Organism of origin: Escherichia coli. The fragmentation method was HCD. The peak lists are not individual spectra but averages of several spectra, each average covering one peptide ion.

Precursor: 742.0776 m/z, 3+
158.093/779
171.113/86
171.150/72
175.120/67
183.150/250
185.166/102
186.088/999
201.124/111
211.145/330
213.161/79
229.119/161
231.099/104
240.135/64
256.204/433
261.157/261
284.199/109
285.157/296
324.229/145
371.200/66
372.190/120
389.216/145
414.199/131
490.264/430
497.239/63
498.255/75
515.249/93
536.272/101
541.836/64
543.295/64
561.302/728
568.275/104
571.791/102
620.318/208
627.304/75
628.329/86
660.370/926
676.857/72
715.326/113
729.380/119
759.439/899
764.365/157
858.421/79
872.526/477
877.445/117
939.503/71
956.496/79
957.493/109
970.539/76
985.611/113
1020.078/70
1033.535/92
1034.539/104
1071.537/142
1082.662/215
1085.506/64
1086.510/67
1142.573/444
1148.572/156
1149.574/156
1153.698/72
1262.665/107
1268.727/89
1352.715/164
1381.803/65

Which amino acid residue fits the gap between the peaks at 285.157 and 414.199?
The gap comes to 129.042. The residue that fits is glutamate (E), residue mass 129.043.

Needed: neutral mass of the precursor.
Result 2223.211 Da; calc: (m/z − 1.00728) × 3.

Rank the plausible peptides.
[Carbamidomethyl]-GAVETAEKLDAPLIVVATQGGK 0.99

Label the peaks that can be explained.
261.157: y3+
389.216: y4+
490.264: y5+
561.302: y6+
660.370: y7+
759.439: y8+
872.526: y9+
985.611: y10+
1082.662: y11+
541.836: y11++
1153.698: y12+
1268.727: y13+
1381.803: y14+
970.539: y19++
1020.078: y20++
186.088: b2+
285.157: b3+
414.199: b4+
515.249: b5+
715.326: b7+
1071.537: b10+
536.272: b10++
1142.573: b11+
571.791: b11++
620.318: b12++
1352.715: b13+
676.857: b13++
371.200: y4-H2O+
372.190: y4-NH3+
543.295: y6-H2O+
497.239: b5-H2O+
568.275: b6-H2O+
158.093: a2+
171.113: AV internal
183.150: PL-CO internal
185.166: IV-CO internal
201.124: VE-CO internal
211.145: PL internal
213.161: IV internal
229.119: VE internal
231.099: ET internal
324.229: PLI internal

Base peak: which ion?
It is b2+ at m/z 186.088: the first 2 residues (GA), charge 1+.

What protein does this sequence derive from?
Pyruvate kinase I (pykF, P0AD61), residues 361 to 382.

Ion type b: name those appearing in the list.
b2, b3, b4, b5, b7, b10, b11, b12 and b13.